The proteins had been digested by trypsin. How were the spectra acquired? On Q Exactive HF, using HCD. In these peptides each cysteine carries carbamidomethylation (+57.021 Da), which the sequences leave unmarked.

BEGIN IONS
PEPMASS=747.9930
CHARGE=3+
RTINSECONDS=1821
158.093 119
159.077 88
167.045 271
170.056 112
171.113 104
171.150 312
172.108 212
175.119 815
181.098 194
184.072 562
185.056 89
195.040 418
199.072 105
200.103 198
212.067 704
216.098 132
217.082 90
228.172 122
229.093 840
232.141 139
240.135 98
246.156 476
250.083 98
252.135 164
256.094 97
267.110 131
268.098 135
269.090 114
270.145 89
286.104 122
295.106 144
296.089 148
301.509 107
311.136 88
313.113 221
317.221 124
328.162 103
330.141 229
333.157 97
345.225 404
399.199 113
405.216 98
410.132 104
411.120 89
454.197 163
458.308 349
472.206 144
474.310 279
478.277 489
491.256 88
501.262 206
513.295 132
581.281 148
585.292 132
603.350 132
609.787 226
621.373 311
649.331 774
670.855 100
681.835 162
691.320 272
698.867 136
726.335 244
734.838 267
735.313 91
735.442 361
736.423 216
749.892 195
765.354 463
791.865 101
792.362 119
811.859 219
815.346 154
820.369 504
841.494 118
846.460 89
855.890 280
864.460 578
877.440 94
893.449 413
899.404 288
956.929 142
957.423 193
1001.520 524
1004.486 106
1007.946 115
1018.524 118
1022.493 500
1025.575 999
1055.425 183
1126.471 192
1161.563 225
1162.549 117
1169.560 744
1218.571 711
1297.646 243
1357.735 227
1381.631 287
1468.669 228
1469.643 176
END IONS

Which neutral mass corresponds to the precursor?
Taking the proton mass 1.00728 off the m/z and then multiplying by 3 gives 2240.957 Da.

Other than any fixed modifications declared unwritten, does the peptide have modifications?
No, none to report.

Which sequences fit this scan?
NNTDSAGNSYGCHENYLVAR
ID confidence: near certain

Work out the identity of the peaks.
158.093 [y1-17]; 159.077 [int. SA]; 171.113 [int. VA]; 175.119 [y1]; 199.072 [int. TD-18]; 212.067 [b2-17]; 216.098 [int. NT]; 217.082 [int. TD]; 229.093 [b2]; 246.156 [y2]; 267.110 [int. HE]; 313.113 [b3-17]; 330.141 [b3]; 345.225 [y3]; 458.308 [y4]; 501.262 [y8^2]; 581.281 [y9^2]; 609.787 [y10^2]; 621.373 [y5]; 691.320 [y11^2]; 734.838 [y12^2]; 791.865 [y13^2]; 792.362 [y13^2+i]; 811.859 [y14-17^2]; 820.369 [y14^2]; 855.890 [y15^2]; 864.460 [y7]; 899.404 [y16^2]; 956.929 [y17^2]; 957.423 [y17^2+i]; 1001.520 [y8]; 1161.563 [y9]; 1218.571 [y10]; 1381.631 [y11]; 1468.669 [y12]

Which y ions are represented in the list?
y1, y2, y3, y4, y5, y7, y8, y9, y10, y11, y12, y13, y14, y15, y16 and y17.

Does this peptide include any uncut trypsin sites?
None.

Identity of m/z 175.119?
The peak at m/z 175.119 belongs to y1, i.e. the last residue (R), charge 1+.